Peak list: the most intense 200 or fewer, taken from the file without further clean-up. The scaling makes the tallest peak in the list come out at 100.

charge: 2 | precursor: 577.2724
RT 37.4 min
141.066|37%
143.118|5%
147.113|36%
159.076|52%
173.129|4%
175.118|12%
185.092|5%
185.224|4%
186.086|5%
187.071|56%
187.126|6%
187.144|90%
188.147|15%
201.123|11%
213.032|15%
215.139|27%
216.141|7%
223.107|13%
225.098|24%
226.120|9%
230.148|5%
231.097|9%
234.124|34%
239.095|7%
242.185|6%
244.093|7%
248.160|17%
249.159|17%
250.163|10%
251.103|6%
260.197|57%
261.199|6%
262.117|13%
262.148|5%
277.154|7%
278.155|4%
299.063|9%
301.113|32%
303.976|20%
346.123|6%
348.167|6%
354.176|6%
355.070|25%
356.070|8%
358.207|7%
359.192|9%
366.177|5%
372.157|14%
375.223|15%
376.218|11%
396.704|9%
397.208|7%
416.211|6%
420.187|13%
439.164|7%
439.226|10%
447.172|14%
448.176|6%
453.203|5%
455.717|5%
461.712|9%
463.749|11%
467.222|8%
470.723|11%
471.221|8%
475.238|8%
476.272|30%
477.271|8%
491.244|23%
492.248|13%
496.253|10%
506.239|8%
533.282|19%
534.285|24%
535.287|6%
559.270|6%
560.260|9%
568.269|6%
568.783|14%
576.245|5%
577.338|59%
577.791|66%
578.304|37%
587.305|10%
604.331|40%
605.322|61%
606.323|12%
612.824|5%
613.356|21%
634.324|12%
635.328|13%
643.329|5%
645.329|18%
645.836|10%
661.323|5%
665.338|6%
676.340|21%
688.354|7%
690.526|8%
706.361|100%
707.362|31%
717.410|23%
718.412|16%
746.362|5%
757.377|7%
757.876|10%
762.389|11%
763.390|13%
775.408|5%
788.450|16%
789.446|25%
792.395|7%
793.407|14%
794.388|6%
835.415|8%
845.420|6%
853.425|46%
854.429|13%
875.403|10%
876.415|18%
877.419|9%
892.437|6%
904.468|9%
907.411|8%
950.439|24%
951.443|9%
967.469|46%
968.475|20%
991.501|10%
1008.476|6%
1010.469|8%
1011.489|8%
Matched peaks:
m/z 706.361: y6
m/z 260.197: y2
m/z 187.071: b2
m/z 159.076: a2
m/z 853.425: y7
m/z 967.469: y8
m/z 147.113: y1
m/z 301.113: b3
m/z 707.362: y6 isotope
m/z 476.272: y4
m/z 950.439: y8-NH3
m/z 968.475: y8 isotope
m/z 375.223: y3
m/z 447.172: internal TETD
m/z 854.429: y7 isotope
m/z 587.305: y5-H2O
m/z 951.443: y8-NH3 isotope
m/z 475.238: y8-H2O++
m/z 835.415: y7-H2O
m/z 688.354: y6-H2O
m/z 261.199: y2 isotope
m/z 568.269: p-H2O++
m/z 448.176: internal TETD isotope
m/z 242.185: y2-H2O
m/z 346.123: internal ETD
Putative peptide: GENFTETDIK
Certainty: 99%
Monoisotopic mass: 1152.5299 Da
Intensity explained: 30%
Bonds covered: 7 of 9
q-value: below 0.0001
Measured neutral mass: 1152.530 Da
Order taken from the database: G1-E2, T5-E6
Probable co-eluting peptide: TLSHPQQM[Oxidation]ALLDQTK [z=3] - b2 215.139, y2 248.160, y3 376.218, b4 439.226, y4 491.244, y5 604.331, y6 717.410, y7 788.450, b7 792.395, b9 1010.469

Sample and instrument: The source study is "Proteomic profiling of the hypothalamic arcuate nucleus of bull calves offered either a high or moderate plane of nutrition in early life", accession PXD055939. The analysed material came from Bos taurus. Sample details: material: hypothalamic arcuate nucleus. Proteins were subjected to digestion with trypsin. Mass spectrometer Q Exactive HF, fragmentation HCD.